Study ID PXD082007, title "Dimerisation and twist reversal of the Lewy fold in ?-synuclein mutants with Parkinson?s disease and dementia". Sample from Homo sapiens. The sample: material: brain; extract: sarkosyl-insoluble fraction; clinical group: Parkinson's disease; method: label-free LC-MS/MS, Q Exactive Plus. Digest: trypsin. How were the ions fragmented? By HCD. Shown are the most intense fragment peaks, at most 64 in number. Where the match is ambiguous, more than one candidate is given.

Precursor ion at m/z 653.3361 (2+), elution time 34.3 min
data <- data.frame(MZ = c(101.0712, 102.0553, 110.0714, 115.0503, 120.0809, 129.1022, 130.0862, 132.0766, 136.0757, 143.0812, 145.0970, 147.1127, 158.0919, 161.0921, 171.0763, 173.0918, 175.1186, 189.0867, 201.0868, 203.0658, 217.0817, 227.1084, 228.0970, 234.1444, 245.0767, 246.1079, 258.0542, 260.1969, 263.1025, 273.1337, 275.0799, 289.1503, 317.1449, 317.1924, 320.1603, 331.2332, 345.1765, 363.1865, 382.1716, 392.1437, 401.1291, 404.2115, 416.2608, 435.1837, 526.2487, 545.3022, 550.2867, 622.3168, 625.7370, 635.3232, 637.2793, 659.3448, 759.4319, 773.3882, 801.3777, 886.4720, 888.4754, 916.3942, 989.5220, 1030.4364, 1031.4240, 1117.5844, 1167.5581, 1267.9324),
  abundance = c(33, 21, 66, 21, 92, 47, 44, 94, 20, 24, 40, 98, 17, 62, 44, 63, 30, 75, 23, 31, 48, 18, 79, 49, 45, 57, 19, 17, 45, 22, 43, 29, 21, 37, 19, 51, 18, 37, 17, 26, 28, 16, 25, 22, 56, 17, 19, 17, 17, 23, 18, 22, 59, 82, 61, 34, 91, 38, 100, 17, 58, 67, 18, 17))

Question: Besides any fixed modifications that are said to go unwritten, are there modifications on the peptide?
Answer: None.

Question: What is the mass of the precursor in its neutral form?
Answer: 1304.658 Da, obtained as 2 × (m/z − 1.00728).

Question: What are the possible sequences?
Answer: TSGATESNNIAIK
Confidence in the match: high, 99%

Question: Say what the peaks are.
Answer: 147.1127 -> y1, 260.1969 -> y2, 331.2332 -> y3, 759.4319 -> y7, 888.4754 -> y8, 989.5220 -> y9, 1117.5844 -> y11, 189.0867 -> b2, 246.1079 -> b3, 317.1449 -> b4, 129.1022 -> y1-18, 130.0862 -> y1-17, 550.2867 -> y11-18^2+, 171.0763 -> b2-18, 228.0970 -> b3-18, 161.0921 -> a2, 289.1503 -> a4, 102.0553 -> imm(E)

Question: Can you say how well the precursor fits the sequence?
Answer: Error in ppm: +0.3 (calculated m/z 653.3359).

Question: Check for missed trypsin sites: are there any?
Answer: Zero.